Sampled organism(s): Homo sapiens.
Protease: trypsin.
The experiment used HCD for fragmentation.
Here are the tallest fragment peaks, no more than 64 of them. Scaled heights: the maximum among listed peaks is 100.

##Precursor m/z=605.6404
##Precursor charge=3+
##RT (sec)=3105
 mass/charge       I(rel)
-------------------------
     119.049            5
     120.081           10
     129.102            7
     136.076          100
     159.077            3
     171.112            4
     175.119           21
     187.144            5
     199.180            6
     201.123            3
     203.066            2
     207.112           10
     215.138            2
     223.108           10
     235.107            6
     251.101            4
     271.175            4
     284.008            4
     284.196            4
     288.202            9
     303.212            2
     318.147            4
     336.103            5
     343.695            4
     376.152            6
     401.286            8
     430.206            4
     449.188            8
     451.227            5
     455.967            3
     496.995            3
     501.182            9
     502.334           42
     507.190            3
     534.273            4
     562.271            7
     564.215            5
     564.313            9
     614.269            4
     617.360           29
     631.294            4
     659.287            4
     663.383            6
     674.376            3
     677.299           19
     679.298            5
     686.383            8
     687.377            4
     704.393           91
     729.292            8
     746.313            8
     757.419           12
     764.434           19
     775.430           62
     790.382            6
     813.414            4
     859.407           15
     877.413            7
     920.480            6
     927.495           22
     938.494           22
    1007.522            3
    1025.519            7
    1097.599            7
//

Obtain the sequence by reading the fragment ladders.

Neutral precursor mass: 1813.899 Da, from m/z 605.6404 at charge 3+.

From a start of water plus a proton (19.018), the y ions read from the C-terminal end:
y1 175.119: +156.101 = R
y2 288.202: +113.083 = L/I
y3 401.286: +113.084 = L/I
y4 502.334: +101.048 = T
y5 617.360: +115.026 = D
y6 704.393: +87.033 = S
y7 775.430: +71.037 = A
y8 938.494: +163.064 = Y
y9 1025.519: +87.025 = S
From the last y ion to the intact peptide (MH+): 789.39 = residues left unassigned

In the b series, reading runs from the N-terminus and begins at a proton (1.007):
b2 171.112: +170.105 = a gap (could be A + V, or G + L/I, in either order)
b3 318.147: +147.035 = M(+15.99)
b4 449.188: +131.041 = M
b5 562.271: +113.083 = L/I
b6 677.299: +115.028 = D
b7 790.382: +113.083 = L/I
b8 877.413: +87.031 = S

So far the sequence reads [170.105 Da]M[Oxidation]MLDLSYASDTLLR, with masses in place of the unread parts. L = Leu or Ile.

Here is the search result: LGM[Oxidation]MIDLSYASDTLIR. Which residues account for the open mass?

170.105 = LG (calculated 170.106)
The whole peptide comes to 1813.895 Da, against 1813.899 measured.

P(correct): 0.90
Other contenders: LGMM[Oxidation]IDLSYASDTLIR - 0.10
Fragment annotation for the leading candidate: y(1) = 175.119; y(2) = 288.202; y(3) = 401.286; y(4) = 502.334; y(5) = 617.360; y(6) = 704.393; y(7) = 775.430; y(8) = 938.494; y(9) = 1025.519; b(2) = 171.112; b(3) = 318.147; b(4) = 449.188; b(5) = 562.271; b(6) = 677.299; b(7) = 790.382; b(8) = 877.413; y(2)-17 = 271.175; y(6)-18 = 686.383; y(6)-18(2+) = 343.695; y(7)-18 = 757.419; y(8)-18 = 920.480; y(9)-18 = 1007.522; b(6)-18 = 659.287; b(8)-64 = 813.414; b(8)-18 = 859.407; a(5) = 534.273; int(AS) = 159.077; int(TL-28) = 187.144; int(LS) = 201.123; int(SD) = 203.066; int(YA-28) = 207.112; int(TL) = 215.138; int(SY-28) = 223.108; int(YA) = 235.107; int(SY) = 251.101; int(GM[Oxidation]M) = 336.103; int(M[Oxidation]MID) = 507.190; imm Y = 136.076